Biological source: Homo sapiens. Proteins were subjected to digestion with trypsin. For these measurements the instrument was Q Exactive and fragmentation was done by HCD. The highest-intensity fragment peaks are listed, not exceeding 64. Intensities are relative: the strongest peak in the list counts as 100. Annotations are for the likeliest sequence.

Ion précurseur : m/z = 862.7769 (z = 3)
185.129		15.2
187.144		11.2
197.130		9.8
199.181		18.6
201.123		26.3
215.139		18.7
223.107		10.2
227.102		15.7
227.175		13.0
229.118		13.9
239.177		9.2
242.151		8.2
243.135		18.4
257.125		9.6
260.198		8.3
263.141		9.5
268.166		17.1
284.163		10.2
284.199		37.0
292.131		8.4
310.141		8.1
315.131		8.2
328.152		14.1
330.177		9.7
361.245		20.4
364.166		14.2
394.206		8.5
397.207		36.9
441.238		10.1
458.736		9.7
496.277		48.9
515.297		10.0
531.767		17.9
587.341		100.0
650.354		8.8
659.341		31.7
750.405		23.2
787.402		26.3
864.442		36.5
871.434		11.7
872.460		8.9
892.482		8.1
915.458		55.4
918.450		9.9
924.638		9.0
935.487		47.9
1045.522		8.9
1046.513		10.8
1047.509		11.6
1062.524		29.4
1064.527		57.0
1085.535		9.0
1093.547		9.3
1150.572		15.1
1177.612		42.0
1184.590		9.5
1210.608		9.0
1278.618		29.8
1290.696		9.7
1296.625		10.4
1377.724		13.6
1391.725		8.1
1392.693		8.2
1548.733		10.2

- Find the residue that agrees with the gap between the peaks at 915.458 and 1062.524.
  A gap of 147.066 fits phenylalanine (F), residue mass 147.068.

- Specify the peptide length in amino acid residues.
  Its length is 22 residues.

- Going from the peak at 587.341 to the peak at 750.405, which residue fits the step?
  Peak-to-peak difference 163.064; matches tyrosine (Y), residue mass 163.063.

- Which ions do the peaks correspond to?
  int. TL-CO = 187.144, int. TL-H2O = 197.130, int. IL-CO = 199.181, int. SI = 201.123, int. TL = 215.139, int. PE = 227.102, int. IL = 227.175, int. VE = 229.118, int. LE = 243.135, int. QQ = 257.125, y2 = 260.198, int. VY = 263.141, b3 = 268.166, int. YQ = 292.131, int. PET-H2O = 310.141, int. EAN = 315.131, int. PET = 328.152, y3 = 361.245, b4 = 397.207, int. PETL = 441.238, b5 = 496.277, y5 = 587.341, b6 = 659.341, y6 = 750.405, b7 = 787.402, y7 = 864.442, b8 = 915.458, y8-NH3 = 918.450, y8 = 935.487, y9-H2O = 1046.513, y9-NH3 = 1047.509, b9 = 1062.524, y9 = 1064.527, y10 = 1177.612, b11-H2O = 1278.618, y11 = 1290.696, b11 = 1296.625, y12 = 1377.724, b12-NH3 = 1392.693

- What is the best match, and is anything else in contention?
  PAVEVYQQFFSILEANYPETLK, 99%

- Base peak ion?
  For m/z 587.341, the assignment is y5: the last 5 residues (PETLK), charge 1+.

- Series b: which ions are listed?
  b3, b4, b5, b6, b7, b8, b9 and b11.

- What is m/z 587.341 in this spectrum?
  m/z 587.341 is due to y5, that is, the last 5 residues (PETLK), charge 1+.